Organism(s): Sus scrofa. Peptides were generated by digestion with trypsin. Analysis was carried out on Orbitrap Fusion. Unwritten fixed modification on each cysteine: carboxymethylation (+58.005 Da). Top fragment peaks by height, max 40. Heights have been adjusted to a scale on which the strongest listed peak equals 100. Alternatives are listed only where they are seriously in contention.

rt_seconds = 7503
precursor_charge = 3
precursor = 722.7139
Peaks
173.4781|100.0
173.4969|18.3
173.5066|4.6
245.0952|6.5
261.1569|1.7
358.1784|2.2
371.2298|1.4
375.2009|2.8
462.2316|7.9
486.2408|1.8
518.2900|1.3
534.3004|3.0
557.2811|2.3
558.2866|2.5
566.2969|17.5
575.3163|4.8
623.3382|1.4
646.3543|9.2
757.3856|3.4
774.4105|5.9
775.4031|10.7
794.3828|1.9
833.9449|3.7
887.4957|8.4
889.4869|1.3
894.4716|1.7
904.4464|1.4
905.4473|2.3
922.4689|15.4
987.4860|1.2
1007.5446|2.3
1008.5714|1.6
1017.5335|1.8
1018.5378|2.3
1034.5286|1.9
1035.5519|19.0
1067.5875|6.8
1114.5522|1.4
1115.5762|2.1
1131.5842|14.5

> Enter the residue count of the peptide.
18 amino acid residues.

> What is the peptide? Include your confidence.
1. KIEFEQFLPM[Oxidation]LQAISNNK, 99%

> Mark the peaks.
261.1569: y(2) | 375.2009: y(3) | 462.2316: y(4) | 575.3163: y(5) | 646.3543: y(6) | 774.4105: y(7) | 887.4957: y(8) | 1034.5286: y(9) | 1131.5842: y(10) | 566.2969: y(10)^2+ | 371.2298: b(3) | 775.4031: b(6) | 922.4689: b(7) | 1035.5519: b(8) | 558.2866: y(5)-NH3 | 1067.5875: y(10)-CH4SO | 1114.5522: y(10)-NH3 | 534.3004: y(10)-CH4SO^2+ | 757.3856: b(6)-H2O | 905.4473: b(7)-NH3 | 1017.5335: b(8)-H2O | 1115.5762: b(9)-NH3 | 894.4716: a(7) | 245.0952: internal PM[Oxidation] | 358.1784: internal LPM[Oxidation] | 486.2408: internal PM[Oxidation]LQ | 1018.5378: b(8)-H2O iso1

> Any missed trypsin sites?
1 in total, after K1.

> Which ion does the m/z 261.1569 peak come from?
That peak, m/z 261.1569, is y(2): the last 2 residues (NK), charge 1+.